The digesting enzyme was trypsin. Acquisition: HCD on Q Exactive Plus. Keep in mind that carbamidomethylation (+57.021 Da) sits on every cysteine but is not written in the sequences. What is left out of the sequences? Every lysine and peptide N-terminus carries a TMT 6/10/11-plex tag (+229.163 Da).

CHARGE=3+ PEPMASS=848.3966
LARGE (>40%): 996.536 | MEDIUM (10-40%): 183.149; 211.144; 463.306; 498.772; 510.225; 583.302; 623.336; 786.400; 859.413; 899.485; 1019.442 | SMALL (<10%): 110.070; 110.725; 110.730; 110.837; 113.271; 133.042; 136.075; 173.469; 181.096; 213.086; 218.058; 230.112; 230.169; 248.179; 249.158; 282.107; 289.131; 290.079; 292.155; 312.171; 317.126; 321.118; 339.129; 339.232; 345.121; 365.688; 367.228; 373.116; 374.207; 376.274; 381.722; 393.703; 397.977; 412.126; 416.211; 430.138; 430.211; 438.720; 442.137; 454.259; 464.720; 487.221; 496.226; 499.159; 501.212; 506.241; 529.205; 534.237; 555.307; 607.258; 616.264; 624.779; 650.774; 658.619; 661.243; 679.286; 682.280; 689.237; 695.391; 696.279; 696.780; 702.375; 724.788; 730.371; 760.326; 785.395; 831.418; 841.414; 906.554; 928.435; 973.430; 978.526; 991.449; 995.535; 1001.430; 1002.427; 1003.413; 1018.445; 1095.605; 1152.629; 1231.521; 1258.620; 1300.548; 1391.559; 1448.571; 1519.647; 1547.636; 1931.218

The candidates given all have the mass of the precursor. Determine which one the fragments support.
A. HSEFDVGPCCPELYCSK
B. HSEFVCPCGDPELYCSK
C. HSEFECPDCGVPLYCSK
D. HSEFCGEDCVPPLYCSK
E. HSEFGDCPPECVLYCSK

C
Count of matched b and y ions: 13 for A, 13 for B, 28 for C, 16 for D and 13 for E.

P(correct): 0.99
Annotated peaks:
110.07: imm. H
133.04: imm. C(cam)
136.08: imm. Y
183.15: internal PL-CO
211.14: internal PL
213.09: internal PD
218.06: internal CG
230.17: intact tag
290.08: internal EC
292.16: b3^2
312.17: y3^2
317.13: internal CGV
339.23: a1
365.69: b4^2
367.23: b1
373.12: internal CPD
374.21: internal PLY
376.27: y1
393.70: y4^2
430.14: internal PDCG
430.21: b5^2
454.26: b2
463.31: y2
498.77: y6^2
510.23: b6^2
529.21: internal PDCGV
534.24: internal PLYC
555.31: a3
583.30: b3
607.26: b8-H2O^2
616.26: b8^2
623.34: y3
696.28: b9^2
696.78: b9^2+i
702.38: a4
724.79: b10^2
730.37: b4
786.40: y4
831.42: a5
859.41: b5
899.49: y5
978.53: y6-H2O
991.45: a6
996.54: y6
1001.43: b6-H2O
1002.43: b6-H2O+i
1019.44: b6
1095.61: y7
1152.63: y8
1231.52: b8
1391.56: b9
1448.57: b10
1519.65: a11
1547.64: b11